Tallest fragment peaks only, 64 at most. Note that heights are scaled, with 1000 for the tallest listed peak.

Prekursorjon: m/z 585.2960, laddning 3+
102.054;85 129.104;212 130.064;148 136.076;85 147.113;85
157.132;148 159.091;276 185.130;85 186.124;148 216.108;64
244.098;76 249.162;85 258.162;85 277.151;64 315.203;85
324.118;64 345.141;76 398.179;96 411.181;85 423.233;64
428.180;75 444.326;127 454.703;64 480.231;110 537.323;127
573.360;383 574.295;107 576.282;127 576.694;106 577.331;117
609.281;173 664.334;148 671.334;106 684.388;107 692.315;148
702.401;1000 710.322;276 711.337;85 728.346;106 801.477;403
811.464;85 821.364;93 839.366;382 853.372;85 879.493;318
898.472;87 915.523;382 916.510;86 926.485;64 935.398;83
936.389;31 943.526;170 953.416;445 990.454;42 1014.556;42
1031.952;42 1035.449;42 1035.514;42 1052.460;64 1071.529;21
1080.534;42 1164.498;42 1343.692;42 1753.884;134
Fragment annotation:
147.11	y1 +K
444.33	y4 +IAL
573.36	y5 +E
702.40	y6 +E
801.48	y7 +V
915.52	y8 +N
480.23	b4
609.28	b5 +E
710.32	b6 +T
839.37	b7 +E
953.42	b8 +N
1052.46	b9 +V
129.10	y1-H2O
684.39	y6-H2O
898.47	y8-NH3
692.32	b6-H2O
821.36	b7-H2O
411.18	b7-H2O 2+
935.40	b8-H2O
936.39	b8-NH3
1035.45	b9-NH3
1164.50	b10-NH3
1753.88	p
157.13	IA-CO internal
185.13	IA internal
345.14	TEN internal
102.05	immonium E
159.09	immonium W
Candidate peptides:
- VHGWETENVEEIALK: 0.99
Modified residues: none | Backbone bonds with an ion: 9 of 14 | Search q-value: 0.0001 | Measured neutral mass: 1752.866 Da | Residues whose order the peaks leave open: V1-W4, I12-L14

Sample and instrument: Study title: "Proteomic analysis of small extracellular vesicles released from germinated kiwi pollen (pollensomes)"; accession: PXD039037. The sample is from Actinidia chinensis. Sample conditions: material: extracellular vesicles from pollen; treatment: germinated pollen; medium: germination medium (10% sucrose, boric acid, calcium nitrate). Peptides were produced with trypsin as the protease. Acquisition instrument: TripleTOF 6600.